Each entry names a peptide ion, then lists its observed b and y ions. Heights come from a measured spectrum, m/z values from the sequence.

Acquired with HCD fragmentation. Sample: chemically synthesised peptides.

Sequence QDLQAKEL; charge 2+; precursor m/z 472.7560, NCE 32
• mz = 132.102 | i = 0.94 | annotation = y1
• mz = 244.093 | i = 0.61 | annotation = b2
• mz = 261.145 | i = 0.17 | annotation = y2
• mz = 294.671 | i = 0.03 | annotation = y5^2+
• mz = 351.213 | i = 0.04 | annotation = y6^2+
• mz = 357.177 | i = 0.71 | annotation = b3
• mz = 389.239 | i = 0.73 | annotation = y3
• mz = 407.209 | i = 0.29 | annotation = b7^2+
• mz = 460.277 | i = 1.00 | annotation = y4
• mz = 485.235 | i = 0.08 | annotation = b4
• mz = 556.273 | i = 0.13 | annotation = b5
• mz = 588.335 | i = 0.44 | annotation = y5
• mz = 701.419 | i = 0.29 | annotation = y6
• mz = 813.410 | i = 0.17 | annotation = b7
• mz = 816.446 | i = 0.13 | annotation = y7

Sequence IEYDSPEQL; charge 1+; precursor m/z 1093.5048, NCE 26
• mz = 243.134 | i = 0.08 | annotation = b2
• mz = 260.160 | i = 0.12 | annotation = y2
• mz = 389.203 | i = 0.02 | annotation = y3
• mz = 406.197 | i = 0.02 | annotation = b3
• mz = 486.256 | i = 1.00 | annotation = y4
• mz = 521.224 | i = 0.02 | annotation = b4
• mz = 573.288 | i = 0.22 | annotation = y5
• mz = 608.256 | i = 0.11 | annotation = b5
• mz = 688.315 | i = 0.03 | annotation = y6
• mz = 705.309 | i = 0.03 | annotation = b6
• mz = 834.352 | i = 0.10 | annotation = b7
• mz = 851.378 | i = 0.17 | annotation = y7
• mz = 962.410 | i = 0.19 | annotation = b8
• mz = 980.421 | i = 0.02 | annotation = y8

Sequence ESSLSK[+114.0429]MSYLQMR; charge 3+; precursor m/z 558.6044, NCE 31
• mz = 175.119 | i = 0.15 | annotation = y1
• mz = 217.082 | i = 0.08 | annotation = b2
• mz = 217.613 | i = 0.01 | annotation = y3^2+
• mz = 274.155 | i = 0.07 | annotation = y4^2+
• mz = 304.114 | i = 0.04 | annotation = b3
• mz = 306.159 | i = 0.20 | annotation = y2
• mz = 355.686 | i = 0.05 | annotation = y5^2+
• mz = 417.198 | i = 0.10 | annotation = b4
• mz = 434.218 | i = 0.77 | annotation = y3
• mz = 464.723 | i = 0.03 | annotation = y7^2+
• mz = 504.230 | i = 0.02 | annotation = b5
• mz = 547.302 | i = 0.94 | annotation = y4
• mz = 585.792 | i = 0.14 | annotation = y8^2+
• mz = 620.798 | i = 0.04 | annotation = b10^2+
• mz = 629.308 | i = 0.25 | annotation = y9^2+
• mz = 685.850 | i = 0.04 | annotation = y10^2+
• mz = 710.365 | i = 0.70 | annotation = y5
• mz = 729.366 | i = 0.08 | annotation = y11^2+
• mz = 746.368 | i = 0.02 | annotation = b6
• mz = 772.882 | i = 0.02 | annotation = y12^2+
• mz = 797.397 | i = 1.00 | annotation = y6
• mz = 928.438 | i = 0.48 | annotation = y7
• mz = 964.440 | i = 0.02 | annotation = b8
• mz = 1170.576 | i = 0.02 | annotation = y8
• mz = 1257.608 | i = 0.03 | annotation = y9

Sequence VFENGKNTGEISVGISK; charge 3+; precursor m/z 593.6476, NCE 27
• mz = 147.113 | i = 0.11 | annotation = y1
• mz = 234.145 | i = 0.11 | annotation = y2
• mz = 247.144 | i = 0.33 | annotation = b2
• mz = 347.229 | i = 0.03 | annotation = y3
• mz = 352.221 | i = 0.05 | annotation = y7^2+
• mz = 376.187 | i = 0.04 | annotation = b3
• mz = 404.250 | i = 0.18 | annotation = y4
• mz = 445.253 | i = 0.01 | annotation = y9^2+
• mz = 445.722 | i = 0.03 | annotation = b8^2+
• mz = 503.319 | i = 0.10 | annotation = y5
• mz = 538.754 | i = 0.06 | annotation = b10^2+
• mz = 590.351 | i = 0.46 | annotation = y6
• mz = 595.296 | i = 0.03 | annotation = b11^2+
• mz = 616.846 | i = 0.01 | annotation = y12^2+
• mz = 645.357 | i = 0.11 | annotation = y13^2+
• mz = 675.346 | i = 0.01 | annotation = b6
• mz = 702.378 | i = 0.37 | annotation = y14^2+
• mz = 703.435 | i = 0.20 | annotation = y7
• mz = 766.899 | i = 1.00 | annotation = y15^2+
• mz = 773.399 | i = 0.03 | annotation = b15^2+
• mz = 789.389 | i = 0.03 | annotation = b7
• mz = 832.477 | i = 0.05 | annotation = y8
• mz = 840.434 | i = 0.56 | annotation = y16^2+
• mz = 889.499 | i = 0.14 | annotation = y9
• mz = 990.547 | i = 0.08 | annotation = y10
• mz = 1076.501 | i = 0.11 | annotation = b10
• mz = 1104.589 | i = 0.09 | annotation = y11

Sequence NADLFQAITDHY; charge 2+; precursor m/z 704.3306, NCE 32
• mz = 182.081 | i = 0.01 | annotation = y1
• mz = 186.087 | i = 1.00 | annotation = b2
• mz = 301.114 | i = 0.64 | annotation = b3
• mz = 319.140 | i = 0.40 | annotation = y2
• mz = 414.198 | i = 0.18 | annotation = b4
• mz = 434.167 | i = 0.18 | annotation = y3
• mz = 535.215 | i = 0.49 | annotation = y4
• mz = 561.267 | i = 0.07 | annotation = b5
• mz = 648.299 | i = 0.28 | annotation = y5
• mz = 689.325 | i = 0.02 | annotation = b6
• mz = 719.336 | i = 0.47 | annotation = y6
• mz = 760.362 | i = 0.03 | annotation = b7
• mz = 847.394 | i = 0.28 | annotation = y7
• mz = 994.463 | i = 0.61 | annotation = y8
• mz = 1089.521 | i = 0.02 | annotation = b10
• mz = 1107.547 | i = 0.21 | annotation = y9
• mz = 1222.574 | i = 0.33 | annotation = y10
• mz = 1293.611 | i = 0.02 | annotation = y11

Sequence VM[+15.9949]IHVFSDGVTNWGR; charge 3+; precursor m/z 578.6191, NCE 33
• mz = 175.119 | i = 0.09 | annotation = y1
• mz = 232.140 | i = 0.11 | annotation = y2
• mz = 247.111 | i = 0.07 | annotation = b2
• mz = 317.159 | i = 0.04 | annotation = y5^2+
• mz = 360.195 | i = 0.03 | annotation = b3
• mz = 372.199 | i = 0.02 | annotation = b6^2+
• mz = 418.220 | i = 0.28 | annotation = y3
• mz = 473.229 | i = 0.02 | annotation = b8^2+
• mz = 497.254 | i = 0.22 | annotation = b4
• mz = 501.739 | i = 0.04 | annotation = b9^2+
• mz = 532.263 | i = 0.34 | annotation = y4
• mz = 596.323 | i = 0.21 | annotation = b5
• mz = 633.310 | i = 1.00 | annotation = y5
• mz = 732.379 | i = 0.05 | annotation = y6
• mz = 743.391 | i = 0.09 | annotation = b6
• mz = 789.400 | i = 0.11 | annotation = y7
• mz = 830.423 | i = 0.02 | annotation = b7
• mz = 904.427 | i = 0.06 | annotation = y8
• mz = 945.450 | i = 0.05 | annotation = b8
• mz = 991.459 | i = 0.05 | annotation = y9
• mz = 1002.471 | i = 0.26 | annotation = b9
• mz = 1101.540 | i = 0.04 | annotation = b10
• mz = 1138.528 | i = 0.02 | annotation = y10

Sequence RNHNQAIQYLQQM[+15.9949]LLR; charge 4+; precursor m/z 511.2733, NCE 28
• mz = 175.119 | i = 0.09 | annotation = y1
• mz = 288.203 | i = 0.06 | annotation = y2
• mz = 321.502 | i = 0.03 | annotation = b8^3+
• mz = 325.660 | i = 0.07 | annotation = b5^2+
• mz = 361.178 | i = 0.21 | annotation = b6^2+
• mz = 401.287 | i = 0.09 | annotation = y3
• mz = 408.210 | i = 0.02 | annotation = b3
• mz = 417.720 | i = 0.22 | annotation = b7^2+
• mz = 481.749 | i = 1.00 | annotation = b8^2+
• mz = 522.253 | i = 0.01 | annotation = b4
• mz = 548.323 | i = 0.10 | annotation = y4
• mz = 563.281 | i = 0.50 | annotation = b9^2+
• mz = 619.823 | i = 0.07 | annotation = b10^2+
• mz = 676.381 | i = 0.21 | annotation = y5
• mz = 683.852 | i = 0.03 | annotation = b11^2+
• mz = 721.349 | i = 0.05 | annotation = b6
• mz = 804.440 | i = 0.18 | annotation = y6
• mz = 834.433 | i = 0.09 | annotation = b7
• mz = 917.524 | i = 0.01 | annotation = y7
• mz = 962.492 | i = 0.04 | annotation = b8

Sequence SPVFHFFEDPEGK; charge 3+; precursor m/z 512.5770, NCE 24
• mz = 147.113 | i = 0.04 | annotation = y1
• mz = 185.092 | i = 0.25 | annotation = b2
• mz = 204.134 | i = 0.25 | annotation = y2
• mz = 215.618 | i = 0.04 | annotation = y4^2+
• mz = 284.160 | i = 0.07 | annotation = b3
• mz = 284.648 | i = 0.04 | annotation = b5^2+
• mz = 358.182 | i = 0.05 | annotation = b6^2+
• mz = 411.187 | i = 0.02 | annotation = y7^2+
• mz = 430.230 | i = 0.75 | annotation = y4
• mz = 431.229 | i = 0.16 | annotation = b4
• mz = 431.716 | i = 0.04 | annotation = b7^2+
• mz = 484.722 | i = 0.09 | annotation = y8^2+
• mz = 496.237 | i = 0.07 | annotation = b8^2+
• mz = 545.257 | i = 0.15 | annotation = y5
• mz = 553.251 | i = 0.24 | annotation = y9^2+
• mz = 553.751 | i = 0.40 | annotation = b9^2+
• mz = 568.288 | i = 0.13 | annotation = b5
• mz = 626.785 | i = 0.44 | annotation = y10^2+
• mz = 666.798 | i = 0.02 | annotation = b11^2+
• mz = 674.299 | i = 0.24 | annotation = y6
• mz = 676.320 | i = 1.00 | annotation = y11^2+
• mz = 715.356 | i = 0.05 | annotation = b6
• mz = 724.846 | i = 0.35 | annotation = y12^2+
• mz = 821.368 | i = 0.22 | annotation = y7
• mz = 862.425 | i = 0.02 | annotation = b7
• mz = 968.436 | i = 0.13 | annotation = y8
• mz = 1105.495 | i = 0.02 | annotation = y9
• mz = 1106.494 | i = 0.07 | annotation = b9

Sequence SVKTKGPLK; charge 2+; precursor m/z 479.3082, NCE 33
• mz = 147.113 | i = 0.35 | annotation = y1
• mz = 187.108 | i = 0.19 | annotation = b2
• mz = 260.197 | i = 0.03 | annotation = y2
• mz = 315.203 | i = 0.04 | annotation = b3
• mz = 349.713 | i = 0.03 | annotation = b7^2+
• mz = 357.250 | i = 0.10 | annotation = y3
• mz = 386.258 | i = 0.52 | annotation = y7^2+
• mz = 414.271 | i = 0.34 | annotation = y4
• mz = 416.250 | i = 0.08 | annotation = b4
• mz = 435.792 | i = 0.11 | annotation = y8^2+
• mz = 542.366 | i = 0.17 | annotation = y5
• mz = 601.367 | i = 0.06 | annotation = b6
• mz = 643.414 | i = 0.81 | annotation = y6
• mz = 698.420 | i = 0.03 | annotation = b7
• mz = 771.509 | i = 1.00 | annotation = y7
• mz = 811.504 | i = 0.16 | annotation = b8

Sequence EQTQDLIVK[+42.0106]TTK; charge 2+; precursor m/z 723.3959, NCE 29
• mz = 147.113 | i = 0.13 | annotation = y1
• mz = 248.160 | i = 0.13 | annotation = y2
• mz = 258.108 | i = 0.31 | annotation = b2
• mz = 349.208 | i = 0.39 | annotation = y3
• mz = 359.156 | i = 0.02 | annotation = b3
• mz = 519.314 | i = 0.66 | annotation = y4
• mz = 544.322 | i = 0.02 | annotation = y9^2+
• mz = 594.845 | i = 0.05 | annotation = y10^2+
• mz = 618.382 | i = 0.94 | annotation = y5
• mz = 715.326 | i = 0.02 | annotation = b6
• mz = 731.466 | i = 0.86 | annotation = y6
• mz = 844.550 | i = 0.61 | annotation = y7
• mz = 959.577 | i = 1.00 | annotation = y8
• mz = 1087.636 | i = 0.38 | annotation = y9
• mz = 1188.683 | i = 0.79 | annotation = y10

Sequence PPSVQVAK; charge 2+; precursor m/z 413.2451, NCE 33
• mz = 147.113 | i = 0.37 | annotation = y1
• mz = 195.113 | i = 0.05 | annotation = b2
• mz = 218.150 | i = 0.24 | annotation = y2
• mz = 282.145 | i = 0.08 | annotation = b3
• mz = 317.218 | i = 0.14 | annotation = y3
• mz = 364.719 | i = 0.67 | annotation = y7^2+
• mz = 381.213 | i = 0.19 | annotation = b4
• mz = 445.277 | i = 0.13 | annotation = y4
• mz = 509.272 | i = 0.51 | annotation = b5
• mz = 544.345 | i = 0.15 | annotation = y5
• mz = 608.340 | i = 0.27 | annotation = b6
• mz = 631.377 | i = 0.51 | annotation = y6
• mz = 679.377 | i = 0.09 | annotation = b7
• mz = 728.430 | i = 1.00 | annotation = y7

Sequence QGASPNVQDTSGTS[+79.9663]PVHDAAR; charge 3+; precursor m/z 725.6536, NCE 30
• mz = 175.119 | i = 0.22 | annotation = y1
• mz = 186.087 | i = 0.41 | annotation = b2
• mz = 246.156 | i = 0.09 | annotation = y2
• mz = 257.124 | i = 0.55 | annotation = b3
• mz = 285.143 | i = 0.31 | annotation = y5^2+
• mz = 317.193 | i = 0.34 | annotation = y3
• mz = 344.156 | i = 0.30 | annotation = b4
• mz = 383.204 | i = 0.51 | annotation = y7^2+
• mz = 432.220 | i = 0.34 | annotation = y4
• mz = 466.703 | i = 0.08 | annotation = y8^2+
• mz = 517.227 | i = 0.07 | annotation = y9^2+
• mz = 545.737 | i = 0.22 | annotation = y10^2+
• mz = 555.252 | i = 0.15 | annotation = b6
• mz = 569.279 | i = 0.63 | annotation = y5
• mz = 589.253 | i = 0.22 | annotation = y11^2+
• mz = 639.777 | i = 0.39 | annotation = y12^2+
• mz = 654.321 | i = 0.08 | annotation = b7
• mz = 697.291 | i = 0.48 | annotation = y13^2+
• mz = 761.320 | i = 0.13 | annotation = y14^2+
• mz = 765.400 | i = 0.77 | annotation = y7
• mz = 810.854 | i = 0.31 | annotation = y15^2+
• mz = 916.402 | i = 1.00 | annotation = y17^2+
• mz = 932.399 | i = 0.13 | annotation = y8
• mz = 959.918 | i = 0.21 | annotation = y18^2+
• mz = 1090.468 | i = 0.19 | annotation = y10
• mz = 1177.500 | i = 0.15 | annotation = y11
• mz = 1278.547 | i = 0.13 | annotation = y12
• mz = 1393.574 | i = 0.07 | annotation = y13